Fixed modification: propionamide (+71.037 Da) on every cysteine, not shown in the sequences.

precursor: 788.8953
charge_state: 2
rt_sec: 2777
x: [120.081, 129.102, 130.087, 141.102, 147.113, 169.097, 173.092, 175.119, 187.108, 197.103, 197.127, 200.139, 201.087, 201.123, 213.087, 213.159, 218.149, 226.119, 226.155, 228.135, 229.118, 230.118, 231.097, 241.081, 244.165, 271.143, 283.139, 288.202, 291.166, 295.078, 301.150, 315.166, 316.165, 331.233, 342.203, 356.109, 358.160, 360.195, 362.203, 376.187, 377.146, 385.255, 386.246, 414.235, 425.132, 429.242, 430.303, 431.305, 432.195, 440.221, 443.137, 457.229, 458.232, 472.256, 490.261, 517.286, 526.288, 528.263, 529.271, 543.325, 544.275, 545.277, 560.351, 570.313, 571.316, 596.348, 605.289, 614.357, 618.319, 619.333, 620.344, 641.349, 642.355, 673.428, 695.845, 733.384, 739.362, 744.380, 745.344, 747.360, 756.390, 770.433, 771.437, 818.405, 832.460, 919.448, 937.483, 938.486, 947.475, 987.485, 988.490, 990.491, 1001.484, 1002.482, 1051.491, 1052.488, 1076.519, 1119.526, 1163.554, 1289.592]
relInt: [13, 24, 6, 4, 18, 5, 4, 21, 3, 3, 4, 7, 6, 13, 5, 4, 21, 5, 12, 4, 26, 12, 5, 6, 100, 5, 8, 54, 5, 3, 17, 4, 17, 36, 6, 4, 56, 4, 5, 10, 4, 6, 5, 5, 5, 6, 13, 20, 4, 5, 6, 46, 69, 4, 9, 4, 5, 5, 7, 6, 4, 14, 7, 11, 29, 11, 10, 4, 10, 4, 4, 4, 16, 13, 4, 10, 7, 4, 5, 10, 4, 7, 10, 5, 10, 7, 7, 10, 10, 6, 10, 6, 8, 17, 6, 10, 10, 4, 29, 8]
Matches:
* VSNLSEDVKDSDLR (99%)
Mods: none
Monoisotopic mass: 1575.7740 Da
Mass error: +1.3 ppm
Bonds covered: 12 of 13
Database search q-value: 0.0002
Explained peaks: 175.119 (y1+); 288.202 (y2+); 490.261 (y4+); 605.289 (y5+); 733.384 (y6+); 832.460 (y7+); 947.475 (y8+); 1076.519 (y9+); 1163.554 (y10+); 695.845 (y12++); 739.362 (y13++); 187.108 (b2+); 301.150 (b3+); 414.235 (b4+); 745.344 (b7+); 544.275 (b10++); 1289.592 (b12+); 472.256 (y4-H2O+); 169.097 (b2-H2O+); 283.139 (b3-H2O+)

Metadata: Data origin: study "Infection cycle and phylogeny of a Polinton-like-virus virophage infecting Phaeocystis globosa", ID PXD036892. The study isolates and characterises a virophage (PgVV-14T) that co-infects the alga Phaeocystis globosa together with the giant virus PgV-14T. Proteomics was done on purified viral particles, a virophage-only lysate, and infected versus control cells at early, middle and late infection (4, 6 and 8 h). Protease for the digest: trypsin. Precursor fragmentation: HCD.